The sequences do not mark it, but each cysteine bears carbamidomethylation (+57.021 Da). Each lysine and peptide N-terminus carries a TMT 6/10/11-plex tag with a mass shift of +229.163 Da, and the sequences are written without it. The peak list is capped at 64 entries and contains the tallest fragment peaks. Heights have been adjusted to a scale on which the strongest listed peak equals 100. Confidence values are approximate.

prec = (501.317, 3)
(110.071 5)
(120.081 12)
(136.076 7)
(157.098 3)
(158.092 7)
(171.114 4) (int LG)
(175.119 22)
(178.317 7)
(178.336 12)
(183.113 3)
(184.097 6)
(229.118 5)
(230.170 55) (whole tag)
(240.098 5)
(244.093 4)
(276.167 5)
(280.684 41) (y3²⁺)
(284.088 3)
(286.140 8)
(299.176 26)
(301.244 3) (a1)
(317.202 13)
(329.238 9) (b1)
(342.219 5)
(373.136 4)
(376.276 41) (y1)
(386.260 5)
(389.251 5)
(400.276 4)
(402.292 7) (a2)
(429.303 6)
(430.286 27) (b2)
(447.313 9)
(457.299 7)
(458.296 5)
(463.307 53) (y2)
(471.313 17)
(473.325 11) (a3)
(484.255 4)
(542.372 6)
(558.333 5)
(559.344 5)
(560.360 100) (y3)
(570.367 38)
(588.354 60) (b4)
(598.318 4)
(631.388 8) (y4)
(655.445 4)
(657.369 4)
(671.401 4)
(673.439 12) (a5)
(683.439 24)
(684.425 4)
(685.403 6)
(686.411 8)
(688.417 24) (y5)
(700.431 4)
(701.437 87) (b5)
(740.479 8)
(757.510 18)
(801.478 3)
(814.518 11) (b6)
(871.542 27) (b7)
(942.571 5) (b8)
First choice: VTASLLGAPSK
Match probability: 99%
Runners-up: none in contention
PTMs: only the fixed ones | Chemical formula: C62[13C]8H122N14[15N]2O19 | Share of listed intensity explained: 61% | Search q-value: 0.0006 | From protein: Serine/threonine-protein kinase MRCK beta (CDC42BPB, Q9Y5S2) | Position in protein: 1178-1188 | Neutral mass: 1500.929 Da | Stretches of unproven order: A3-S4

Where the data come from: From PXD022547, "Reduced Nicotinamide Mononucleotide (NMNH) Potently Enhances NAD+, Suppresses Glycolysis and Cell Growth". The biological material was derived from Homo sapiens. The sample: material: cultured cells. Digestion of the proteins employed trypsin. Which instrument and fragmentation? Orbitrap Fusion Lumos and HCD.